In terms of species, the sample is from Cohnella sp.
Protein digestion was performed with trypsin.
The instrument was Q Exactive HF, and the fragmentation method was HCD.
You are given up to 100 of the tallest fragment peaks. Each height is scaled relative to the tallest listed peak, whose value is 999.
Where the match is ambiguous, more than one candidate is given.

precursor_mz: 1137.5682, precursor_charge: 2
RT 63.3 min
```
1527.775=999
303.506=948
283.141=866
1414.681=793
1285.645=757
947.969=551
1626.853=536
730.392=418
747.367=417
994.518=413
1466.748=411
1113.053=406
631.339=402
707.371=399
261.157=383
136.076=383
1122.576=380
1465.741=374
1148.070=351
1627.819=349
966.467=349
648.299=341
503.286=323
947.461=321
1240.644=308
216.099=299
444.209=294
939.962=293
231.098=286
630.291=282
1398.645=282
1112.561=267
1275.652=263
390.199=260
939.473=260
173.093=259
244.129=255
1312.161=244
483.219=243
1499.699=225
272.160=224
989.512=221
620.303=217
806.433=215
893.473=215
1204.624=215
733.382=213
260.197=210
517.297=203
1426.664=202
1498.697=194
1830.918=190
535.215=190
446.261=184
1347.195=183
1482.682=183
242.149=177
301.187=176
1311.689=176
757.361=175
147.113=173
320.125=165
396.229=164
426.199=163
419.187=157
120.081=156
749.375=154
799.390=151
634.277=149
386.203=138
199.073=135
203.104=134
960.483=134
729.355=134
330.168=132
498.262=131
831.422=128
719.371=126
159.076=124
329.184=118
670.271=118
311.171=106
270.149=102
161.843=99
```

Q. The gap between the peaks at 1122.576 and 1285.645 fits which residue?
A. Observed 163.069, residue mass 163.063, matched to tyrosine (Y).

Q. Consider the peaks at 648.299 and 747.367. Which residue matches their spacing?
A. The step is 99.068; valine (V) has residue mass 99.068 and matches it.

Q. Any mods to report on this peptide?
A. The answer is no.

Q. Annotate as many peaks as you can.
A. y1 +K 147.113; y2 +L 260.197; y4 +AD 446.261; y5 +A 517.297; y6 +N 631.339; y8 +YV 893.473; y9 +T 994.518; y10 +Q 1122.576; y11 +Y 1285.645; y12 +E 1414.681; y13 +L 1527.775; y14 +V 1626.853; y16 +GF 1830.918; b3 +SGA 216.099; b4 +L 329.184; b5 +D 444.209; b7 +GF 648.299; b8 +V 747.367; b10 +LE 989.512; b4-H2O 311.171; b5-H2O 426.199; b6-H2O 483.219; b7-H2O 630.291; b8-H2O 729.355; a4 301.187; a7 620.303; a8 719.371; int GAL 242.149; int DGF 320.125; imm. F 120.081; imm. Y 136.076

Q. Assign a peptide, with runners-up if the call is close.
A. SGALDGFVLEYQTYVNAADLK
Chance of being right: 99%

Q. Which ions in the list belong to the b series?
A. b3, b4, b5, b7, b8 and b10.

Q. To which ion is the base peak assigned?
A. The peak at m/z 1527.775 is the ion y13, which here means the last 13 residues (LEYQTYVNAADLK), charge 1+.